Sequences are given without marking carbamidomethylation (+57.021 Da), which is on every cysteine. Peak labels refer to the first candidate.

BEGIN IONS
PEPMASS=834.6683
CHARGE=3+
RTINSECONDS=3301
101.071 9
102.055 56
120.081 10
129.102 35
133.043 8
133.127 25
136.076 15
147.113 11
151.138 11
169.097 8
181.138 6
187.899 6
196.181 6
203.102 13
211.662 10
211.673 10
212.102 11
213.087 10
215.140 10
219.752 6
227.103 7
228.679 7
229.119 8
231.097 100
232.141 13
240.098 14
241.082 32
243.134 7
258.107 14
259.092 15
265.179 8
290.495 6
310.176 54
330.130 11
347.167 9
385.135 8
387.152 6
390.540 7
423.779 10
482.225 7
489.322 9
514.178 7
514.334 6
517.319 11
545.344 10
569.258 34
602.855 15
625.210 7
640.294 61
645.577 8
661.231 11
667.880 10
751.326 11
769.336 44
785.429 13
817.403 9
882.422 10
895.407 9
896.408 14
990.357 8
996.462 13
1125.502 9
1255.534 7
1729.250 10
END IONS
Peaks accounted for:
y1 +K 147.113
y2 +Y 310.176
y4 +GD 482.225
y5 +S 569.258
y6 +A 640.294
y7 +E 769.336
y8 +L 882.422
y9 +N 996.462
y10 +E 1125.502
b2 +TE 231.097
b6 661.231
b9 +AEE 990.357
y1-H2O 129.102
y7-H2O 751.326
b2-H2O 213.087
b4-H2O 385.135
b5-H2O 514.178
a2 203.102
int LE-CO 215.140
int EQ-H2O 240.098
int EE-H2O 241.082
int LE 243.134
int EQ 258.107
int EE 259.092
int EEA 330.130
int EEQ 387.152
imm Q 101.071
imm E 102.055
imm Y 136.076
Sequence: TEGDEEAEEEQEENLEASGDYK at M+1
Estimated probability: 80%
Alternatives: TEGDEEAEEEQ[Deamidated]EENLEASGDYK (prob. 10%)
Taxon: Homo sapiens; Measured neutral mass: 2500.983 Da (M+1 peak)

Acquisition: The analysed material came from Homo sapiens. Experimental condition: material: T lymphocyte nuclei; extract: TiO2 phosphopeptide enrichment; silac mix: resting vs IL-2 stimulated 5 min. Cleavage enzyme: trypsin. The experiment used HCD for fragmentation.